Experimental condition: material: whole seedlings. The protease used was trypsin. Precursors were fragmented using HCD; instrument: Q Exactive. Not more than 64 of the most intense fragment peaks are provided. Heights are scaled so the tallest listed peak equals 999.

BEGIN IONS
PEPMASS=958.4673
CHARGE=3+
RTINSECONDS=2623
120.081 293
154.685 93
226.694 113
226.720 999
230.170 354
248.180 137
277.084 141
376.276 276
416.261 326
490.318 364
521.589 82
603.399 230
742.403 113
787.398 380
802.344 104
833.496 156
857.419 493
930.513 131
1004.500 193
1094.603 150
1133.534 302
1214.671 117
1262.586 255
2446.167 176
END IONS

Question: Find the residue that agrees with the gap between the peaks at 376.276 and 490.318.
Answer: The observed gap, 114.042, agrees with the residue mass of asparagine (N), 114.043.

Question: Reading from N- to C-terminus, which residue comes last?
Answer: K (lysine).

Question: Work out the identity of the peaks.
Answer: 376.276 (y1+), 490.318 (y2+), 603.399 (y3+), 833.496 (y5+), 1094.603 (y7+), 742.403 (b4+), 857.419 (b5+), 1004.500 (b6+), 1133.534 (b7+), 1262.586 (b8+), 930.513 (y6-NH3+), 277.084 (internal EM(ox)), 120.081 (Imm-F), 230.170 (cleaved tag)

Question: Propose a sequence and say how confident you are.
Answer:
  (tmt)-FYTTDFEEM(ox)EQLFNTEINK(tmt) - 99%

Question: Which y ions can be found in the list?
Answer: y1, y2, y3, y5 and y7.

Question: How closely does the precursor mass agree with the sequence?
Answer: Calculated m/z 958.4700 implies an error of -2.9 ppm.

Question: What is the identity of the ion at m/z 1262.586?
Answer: For m/z 1262.586, the assignment is b8+: the first 8 residues (FYTTDFEE), charge 1+.